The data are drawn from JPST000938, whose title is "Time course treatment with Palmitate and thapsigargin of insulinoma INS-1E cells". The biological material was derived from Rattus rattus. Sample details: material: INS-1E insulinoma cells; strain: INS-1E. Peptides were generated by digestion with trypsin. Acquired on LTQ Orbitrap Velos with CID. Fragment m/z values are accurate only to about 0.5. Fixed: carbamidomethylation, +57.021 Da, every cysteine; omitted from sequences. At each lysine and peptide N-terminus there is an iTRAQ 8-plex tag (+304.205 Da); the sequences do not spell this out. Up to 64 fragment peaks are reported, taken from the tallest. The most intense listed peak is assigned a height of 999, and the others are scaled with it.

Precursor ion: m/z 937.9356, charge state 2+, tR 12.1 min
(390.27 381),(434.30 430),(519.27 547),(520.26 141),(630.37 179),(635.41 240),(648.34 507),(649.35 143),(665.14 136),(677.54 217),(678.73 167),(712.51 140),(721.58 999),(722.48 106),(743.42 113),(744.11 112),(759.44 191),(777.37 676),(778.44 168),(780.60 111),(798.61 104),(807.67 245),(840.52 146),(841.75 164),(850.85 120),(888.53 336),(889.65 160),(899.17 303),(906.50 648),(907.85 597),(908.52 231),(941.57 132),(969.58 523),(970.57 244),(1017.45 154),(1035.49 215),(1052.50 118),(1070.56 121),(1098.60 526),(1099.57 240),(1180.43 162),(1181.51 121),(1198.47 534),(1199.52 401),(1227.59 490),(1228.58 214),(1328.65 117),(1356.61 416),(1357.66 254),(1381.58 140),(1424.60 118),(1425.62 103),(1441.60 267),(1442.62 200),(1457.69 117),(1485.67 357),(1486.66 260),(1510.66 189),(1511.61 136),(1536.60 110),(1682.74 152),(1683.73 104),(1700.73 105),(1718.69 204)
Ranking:
- ESRYEEEEEQSR 99%
Formula: C69[13C]7H119N22[15N]O32 | Calculated mass: 1873.8597 Da | Bonds covered: 9 of 11 | Precursor neutral mass: 1873.857 Da | Order taken from the database: S2-R3, Q10-S11
Peaks accounted for: y3 390.27, y4 519.27, y5 648.34, y6 777.37, y7 906.50, y8 1035.49, y9 1198.47, y11 1441.60, y11++ 721.58, b1 434.30, b3 677.54, b4 840.52, b5 969.58, b6 1098.60, b7 1227.59, b8 1356.61, b9 1485.67, b9++ 743.42, b11 1700.73, y5-H2O 630.37, y8-H2O 1017.45, y11-NH3 1424.60, y11-H2O++ 712.51, b11-H2O 1682.74, a5 941.57, a6 1070.56, a8 1328.65, a9 1457.69, y4 M+1 520.26, y6 M+1 778.44, b5 M+1 970.57, b6 M+1 1099.57, y9 M+1 1199.52, b7 M+1 1228.58, b8 M+1 1357.66, y11-NH3 M+1 1425.62, y11 M+1 1442.62, b9 M+1 1486.66